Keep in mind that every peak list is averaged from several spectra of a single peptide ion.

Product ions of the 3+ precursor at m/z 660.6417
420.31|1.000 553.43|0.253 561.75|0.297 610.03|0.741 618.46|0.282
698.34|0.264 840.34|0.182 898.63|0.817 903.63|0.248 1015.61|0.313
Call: [+304.2054]-TATNDESVC[+57.0215]TMFGSR [60%]; else another sequence or form [40%]
Annotated peaks:
420.31|1.000(n/a) 553.43|0.253(n/a) 561.75|0.297(b8(2+)) 610.03|0.741(n/a) 618.46|0.282(n/a)
698.34|0.264(y6) 840.34|0.182(y7-H2O) 898.63|0.817(n/a) 903.63|0.248(b14(2+)) 1015.61|0.313(n/a)

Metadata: Material from Arabidopsis thaliana was analysed. Fragmentation | CID. Expect fragment mass errors of up to 0.5 m/z.